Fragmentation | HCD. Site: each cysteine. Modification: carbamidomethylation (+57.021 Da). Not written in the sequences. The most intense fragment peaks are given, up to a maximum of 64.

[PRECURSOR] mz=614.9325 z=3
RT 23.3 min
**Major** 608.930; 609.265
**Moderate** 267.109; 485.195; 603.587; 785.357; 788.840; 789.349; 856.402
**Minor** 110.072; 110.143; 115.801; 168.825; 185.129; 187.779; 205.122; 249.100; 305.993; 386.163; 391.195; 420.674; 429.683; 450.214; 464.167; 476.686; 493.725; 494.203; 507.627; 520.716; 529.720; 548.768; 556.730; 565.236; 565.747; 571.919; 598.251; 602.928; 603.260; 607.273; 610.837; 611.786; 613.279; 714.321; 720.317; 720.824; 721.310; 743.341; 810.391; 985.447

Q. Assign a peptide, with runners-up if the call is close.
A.
#1 Q(deam)HHDTTHEAATYGSMR (99%)

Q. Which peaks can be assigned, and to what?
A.
  110.072 imm(H)
  249.100 b2-H2O
  267.109 b2
  386.163 b3-H2O
  420.674 b7-H2O²⁺
  429.683 b7²⁺
  450.214 y4
  485.195 b8-H2O²⁺
  494.203 b8²⁺
  520.716 b9-H2O²⁺
  529.720 b9²⁺
  556.730 b10-NH3²⁺
  565.236 b10²⁺
  571.919 y15³⁺
  608.930 precursor-H2O³⁺
  609.265 precursor-NH3³⁺
  613.279 y5
  714.321 y6
  720.317 y13²⁺
  785.357 y7
  788.840 y14²⁺
  789.349 y14²⁺ isotope
  856.402 y8
  985.447 y9